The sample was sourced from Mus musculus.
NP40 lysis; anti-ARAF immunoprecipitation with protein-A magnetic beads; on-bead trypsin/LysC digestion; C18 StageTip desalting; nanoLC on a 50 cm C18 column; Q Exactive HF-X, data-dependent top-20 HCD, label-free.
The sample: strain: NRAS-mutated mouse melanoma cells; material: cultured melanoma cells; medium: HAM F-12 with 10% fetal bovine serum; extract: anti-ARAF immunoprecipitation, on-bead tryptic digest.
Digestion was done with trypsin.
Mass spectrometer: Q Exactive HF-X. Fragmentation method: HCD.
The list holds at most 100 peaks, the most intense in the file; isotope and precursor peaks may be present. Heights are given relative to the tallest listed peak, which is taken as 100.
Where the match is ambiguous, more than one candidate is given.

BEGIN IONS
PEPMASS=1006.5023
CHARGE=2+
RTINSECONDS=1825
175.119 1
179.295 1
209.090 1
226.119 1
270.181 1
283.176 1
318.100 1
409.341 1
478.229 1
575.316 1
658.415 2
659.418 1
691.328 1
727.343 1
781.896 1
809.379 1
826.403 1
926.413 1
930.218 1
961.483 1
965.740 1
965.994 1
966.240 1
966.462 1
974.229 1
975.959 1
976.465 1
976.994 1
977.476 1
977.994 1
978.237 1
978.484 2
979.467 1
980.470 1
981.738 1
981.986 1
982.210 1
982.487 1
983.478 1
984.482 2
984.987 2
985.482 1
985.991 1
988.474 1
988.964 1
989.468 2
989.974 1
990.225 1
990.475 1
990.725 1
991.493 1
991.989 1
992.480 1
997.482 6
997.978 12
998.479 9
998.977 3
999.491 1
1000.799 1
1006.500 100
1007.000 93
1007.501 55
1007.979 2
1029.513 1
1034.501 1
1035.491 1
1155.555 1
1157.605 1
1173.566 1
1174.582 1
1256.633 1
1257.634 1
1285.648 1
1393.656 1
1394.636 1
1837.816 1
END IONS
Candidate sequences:
1. IGSGYSGTVRGHIYNSTSR: 90%
Molecular formula: C85H134N28O29
Precursor mass error: +1.4 ppm
Explained intensity: 87%
Backbone bonds with an ion: 6 of 18
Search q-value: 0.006
Protein: E3 ubiquitin-protein ligase MYCBP2 (Mycbp2, Q7TPH6)
Organism: Mus musculus
Assigned peaks: 175.12 [y1], 478.23 [b5], 727.34 [y6], 781.90 [b15^2], 961.48 [b10-17], 977.48 [y8], 978.48 [b10], 997.48 [prec-18^2], 997.98 [prec-17^2], 998.48 [prec-17^2 isotope], 998.98 [prec-17^2 2nd isotope], 1006.50 [prec^2], 1007.00 [prec^2 isotope], 1007.50 [prec^2 2nd isotope], 1034.50 [y9], 1155.56 [b12-17], 1173.57 [y10-17], 1285.65 [b13]